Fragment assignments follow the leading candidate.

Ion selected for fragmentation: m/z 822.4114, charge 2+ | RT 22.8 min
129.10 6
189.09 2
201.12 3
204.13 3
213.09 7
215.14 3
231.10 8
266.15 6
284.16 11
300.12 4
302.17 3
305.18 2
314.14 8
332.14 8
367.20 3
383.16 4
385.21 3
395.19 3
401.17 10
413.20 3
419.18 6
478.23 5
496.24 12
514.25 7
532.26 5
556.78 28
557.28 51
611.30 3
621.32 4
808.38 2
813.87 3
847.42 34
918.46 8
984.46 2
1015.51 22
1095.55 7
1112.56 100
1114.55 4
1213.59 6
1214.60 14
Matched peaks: {"y2": 204.13, "y3": 305.18, "y6": 621.32, "y8": 847.42, "y9": 918.46, "y10": 1015.51, "y11": 1112.56, "y11 2+": 556.78, "b2": 201.12, "b3": 302.17, "b5": 532.26, "y1-H2O": 129.10, "b3-H2O": 284.16, "b4-H2O": 413.20, "b5-H2O": 514.25, "b6-H2O": 611.30, "ST internal": 189.09, "TE-H2O internal": 213.09, "TE internal": 231.10, "PPA internal": 266.15, "PES internal": 314.14, "TET internal": 332.14, "TPPA internal": 367.20, "PAPE internal": 395.19, "STET internal": 419.18}
Peptide call: LSTETPPAPESQTTGK (almost certain)
Modifications: none
Formula: C69H114N18O28
Calculated monoisotopic mass: 1642.8050 Da
Backbone bonds with an ion: 9 of 15
Organism: Sordaria macrospora
Peptide ends: one end was not made by the enzyme

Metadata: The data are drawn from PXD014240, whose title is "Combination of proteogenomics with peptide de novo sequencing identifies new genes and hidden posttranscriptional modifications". Sample: Sordaria macrospora. Conditions of this sample: strain: R19027 (wild type); genotype: wild type; genome: PRJNA391581; material: mycelium; time: 7 days; medium: BMM liquid medium; method: trypsin digestion, pH 8. The peptides come from proteins digested with trypsin.